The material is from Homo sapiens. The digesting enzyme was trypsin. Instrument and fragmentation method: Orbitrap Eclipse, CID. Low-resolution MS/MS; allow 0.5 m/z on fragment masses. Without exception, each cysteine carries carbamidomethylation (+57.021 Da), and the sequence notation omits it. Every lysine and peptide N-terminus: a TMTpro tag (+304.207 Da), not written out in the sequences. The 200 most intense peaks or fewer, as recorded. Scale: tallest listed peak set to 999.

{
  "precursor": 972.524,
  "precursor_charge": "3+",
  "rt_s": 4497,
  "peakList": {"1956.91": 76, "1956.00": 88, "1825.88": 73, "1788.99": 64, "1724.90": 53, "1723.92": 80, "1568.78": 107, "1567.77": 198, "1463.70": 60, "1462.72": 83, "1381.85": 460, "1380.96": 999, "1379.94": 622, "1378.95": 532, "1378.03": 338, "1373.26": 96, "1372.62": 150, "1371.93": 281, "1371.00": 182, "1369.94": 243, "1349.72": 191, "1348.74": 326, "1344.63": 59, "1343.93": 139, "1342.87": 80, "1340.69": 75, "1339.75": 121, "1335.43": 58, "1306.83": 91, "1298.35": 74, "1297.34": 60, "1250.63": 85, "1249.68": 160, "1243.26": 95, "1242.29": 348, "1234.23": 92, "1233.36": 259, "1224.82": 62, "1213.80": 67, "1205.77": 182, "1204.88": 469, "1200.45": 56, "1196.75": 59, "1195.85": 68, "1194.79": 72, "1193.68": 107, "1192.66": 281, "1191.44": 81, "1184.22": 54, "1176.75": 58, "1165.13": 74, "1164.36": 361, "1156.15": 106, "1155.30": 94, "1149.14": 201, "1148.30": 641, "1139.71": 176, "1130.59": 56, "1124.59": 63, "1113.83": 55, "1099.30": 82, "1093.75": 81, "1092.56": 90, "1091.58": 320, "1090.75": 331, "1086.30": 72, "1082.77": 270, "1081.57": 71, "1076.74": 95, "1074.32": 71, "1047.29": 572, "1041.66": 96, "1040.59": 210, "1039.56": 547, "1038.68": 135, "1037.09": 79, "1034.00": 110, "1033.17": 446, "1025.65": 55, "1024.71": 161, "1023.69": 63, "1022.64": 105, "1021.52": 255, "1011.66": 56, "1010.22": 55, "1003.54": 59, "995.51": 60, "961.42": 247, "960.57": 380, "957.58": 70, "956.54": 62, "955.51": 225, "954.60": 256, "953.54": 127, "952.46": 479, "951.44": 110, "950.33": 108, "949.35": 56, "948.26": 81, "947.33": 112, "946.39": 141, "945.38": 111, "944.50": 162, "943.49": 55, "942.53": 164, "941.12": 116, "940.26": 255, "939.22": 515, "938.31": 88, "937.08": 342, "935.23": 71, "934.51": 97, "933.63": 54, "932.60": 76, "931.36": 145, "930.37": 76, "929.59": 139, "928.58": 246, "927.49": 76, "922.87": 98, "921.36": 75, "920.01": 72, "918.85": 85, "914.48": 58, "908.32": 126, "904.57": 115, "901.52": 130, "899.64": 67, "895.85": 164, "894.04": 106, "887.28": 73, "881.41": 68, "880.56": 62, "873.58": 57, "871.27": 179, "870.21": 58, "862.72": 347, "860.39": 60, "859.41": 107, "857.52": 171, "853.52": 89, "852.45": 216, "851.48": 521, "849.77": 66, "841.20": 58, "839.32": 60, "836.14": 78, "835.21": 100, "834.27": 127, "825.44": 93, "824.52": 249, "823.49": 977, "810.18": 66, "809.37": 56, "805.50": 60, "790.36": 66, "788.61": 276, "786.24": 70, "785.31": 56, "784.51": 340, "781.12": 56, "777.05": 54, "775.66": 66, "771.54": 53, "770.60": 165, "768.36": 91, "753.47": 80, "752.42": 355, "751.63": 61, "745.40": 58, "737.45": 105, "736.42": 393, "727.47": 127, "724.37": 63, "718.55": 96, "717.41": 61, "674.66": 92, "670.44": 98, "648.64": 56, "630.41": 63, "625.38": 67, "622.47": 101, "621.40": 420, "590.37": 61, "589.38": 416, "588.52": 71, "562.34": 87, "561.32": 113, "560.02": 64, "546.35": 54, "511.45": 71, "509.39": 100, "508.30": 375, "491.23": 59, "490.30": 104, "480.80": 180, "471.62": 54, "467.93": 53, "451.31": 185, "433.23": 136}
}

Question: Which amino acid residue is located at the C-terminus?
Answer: Lysine (K)

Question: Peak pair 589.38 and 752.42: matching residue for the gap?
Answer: The observed gap, 163.04, agrees with the residue mass of tyrosine (Y), 163.06.

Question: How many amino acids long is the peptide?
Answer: Peptide length = 21 residues.

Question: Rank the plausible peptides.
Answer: QGVYVTSPLVNNFTMHSDLGK (secure, 99%)

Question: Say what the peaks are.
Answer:
433.23	b1
451.31	y1
480.80	y6^2
490.30	b2
508.30	y2
509.39	y2 M+1
561.32	a3
589.38	b3
590.37	b3 M+1
621.40	y3
622.47	y3 M+1
670.44	y9^2
727.47	y10^2
736.42	y4
737.45	y4 M+1
752.42	b4
753.47	b4 M+1
784.51	y11^2
805.50	y5-18
823.49	y5
824.52	y5 M+1
851.48	b5
852.45	b5 M+1
862.72	b13^2
934.51	b6-18
939.22	y14^2
942.53	y6-18
952.46	b6
953.54	b6 M+1
960.57	y6
961.42	y6 M+1
1021.52	b7-18
1022.64	b7-18 M+1
1033.17	y16^2
1039.56	b7
1040.59	b7 M+1
1047.29	b16^2
1082.77	y17^2
1090.75	b17^2
1091.58	y7
1092.56	y7 M+1
1148.30	b18^2
1164.36	y18^2
1192.66	y8
1193.68	y8 M+1
1204.88	b19^2
1213.80	y19^2
1233.36	b20^2 or y20-18^2
1242.29	y20^2
1249.68	b9
1250.63	b9 M+1
1339.75	y9
1340.69	y9 M+1
1348.74	b10
1349.72	b10 M+1
1462.72	b11
1463.70	b11 M+1
1567.77	y11
1568.78	y11 M+1
1723.92	b13
1724.90	b13 M+1
1956.00	b15
1956.91	b15 M+1